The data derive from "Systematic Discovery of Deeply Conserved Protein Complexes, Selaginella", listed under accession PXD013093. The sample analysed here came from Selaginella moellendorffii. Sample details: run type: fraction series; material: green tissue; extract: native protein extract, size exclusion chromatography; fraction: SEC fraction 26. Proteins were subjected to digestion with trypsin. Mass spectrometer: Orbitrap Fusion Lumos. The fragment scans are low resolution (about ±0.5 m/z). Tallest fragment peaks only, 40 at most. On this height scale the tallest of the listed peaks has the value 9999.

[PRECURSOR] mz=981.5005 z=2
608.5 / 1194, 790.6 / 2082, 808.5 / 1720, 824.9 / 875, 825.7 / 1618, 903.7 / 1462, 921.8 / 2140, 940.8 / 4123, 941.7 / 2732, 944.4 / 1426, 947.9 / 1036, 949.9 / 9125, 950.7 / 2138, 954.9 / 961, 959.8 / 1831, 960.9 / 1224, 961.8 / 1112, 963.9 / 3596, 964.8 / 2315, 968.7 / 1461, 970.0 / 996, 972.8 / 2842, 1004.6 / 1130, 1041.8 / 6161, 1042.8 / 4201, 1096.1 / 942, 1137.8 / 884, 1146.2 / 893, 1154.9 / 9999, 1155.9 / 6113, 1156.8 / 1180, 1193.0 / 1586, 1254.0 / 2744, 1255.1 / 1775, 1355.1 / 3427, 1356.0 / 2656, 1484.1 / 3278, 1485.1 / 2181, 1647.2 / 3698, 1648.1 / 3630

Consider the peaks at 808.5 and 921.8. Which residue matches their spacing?
The spacing of 113.3 matches leucine or isoleucine (L/I), whose residue mass is 113.1.

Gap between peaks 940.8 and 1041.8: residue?
Here the gap is 101.0, a match for threonine (T) with its residue mass of 101.0.

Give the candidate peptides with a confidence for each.
1. M(+15.99)PAYETVLTDFFLSLAK (very high, 99%)

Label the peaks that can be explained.
608.5  b5
790.6  b7-H2O
808.5  b7
825.7  y7
903.7  b8-H2O
921.8  b8
940.8  y8
941.7  y8 M+1
972.8  p-H2O^2
1041.8  y9
1042.8  y9 M+1
1137.8  b10 or y10-NH3
1154.9  y10
1155.9  y10 M+1
1254.0  y11
1255.1  y11 M+1
1355.1  y12
1356.0  y12 M+1
1484.1  y13
1485.1  y13 M+1
1647.2  y14
1648.1  y14 M+1